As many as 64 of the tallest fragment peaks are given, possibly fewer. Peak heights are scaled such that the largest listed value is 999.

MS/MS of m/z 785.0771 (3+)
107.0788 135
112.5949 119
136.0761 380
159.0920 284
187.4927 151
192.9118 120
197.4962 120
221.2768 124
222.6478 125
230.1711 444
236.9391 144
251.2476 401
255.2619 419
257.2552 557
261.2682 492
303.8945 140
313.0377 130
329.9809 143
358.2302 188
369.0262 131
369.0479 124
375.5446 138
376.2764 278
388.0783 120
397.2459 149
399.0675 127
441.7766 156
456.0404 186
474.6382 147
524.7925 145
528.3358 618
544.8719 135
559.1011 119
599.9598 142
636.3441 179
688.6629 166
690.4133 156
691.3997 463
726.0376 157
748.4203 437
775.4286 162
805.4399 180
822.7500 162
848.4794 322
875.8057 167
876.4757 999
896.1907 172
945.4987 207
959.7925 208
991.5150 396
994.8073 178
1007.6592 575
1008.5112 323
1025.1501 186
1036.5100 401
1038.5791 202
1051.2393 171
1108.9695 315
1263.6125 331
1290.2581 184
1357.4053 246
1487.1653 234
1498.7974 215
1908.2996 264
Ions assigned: {"b6": 876.4757, "b3": 528.3358, "b4": 691.3997, "tag ion": 230.1711, "b5": 748.4203, "b7": 1036.5100, "y5": 991.5150, "imm. Y": 136.0761, "a7": 1008.5112, "a6": 848.4794, "imm. W": 159.0920, "y1": 376.2764, "b1": 358.2302, "y4": 805.4399, "y3": 690.4133, "b2-H2O": 397.2459}
Candidates, best first:
1) [TMT6plex]-QGLYGQC[Carbamidomethyl]LNVWDWQK[TMT6plex] [99%]
Error: +0.2 ppm; Explained intensity: 38%; Backbone bonds with an ion: 10 of 14; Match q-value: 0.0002; Source protein: Selenium-binding protein 1 (MGAL_10B044391, A0A8B6CLA2); Position in protein: 232-246; Precursor neutral mass: 2352.209 Da

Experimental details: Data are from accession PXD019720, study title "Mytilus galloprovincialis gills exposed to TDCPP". Sample: Mytilus galloprovincialis. Sample conditions: run type: fraction series; material: gills; mixed conditions: control, solvent control (acetone) and TDCPP 10 µg/L at 7 and 28 days; extract: high pH reversed-phase peptide fraction; fraction: fraction 7. The proteins had been digested by trypsin. Tandem mass spectra were obtained on LTQ Orbitrap Elite.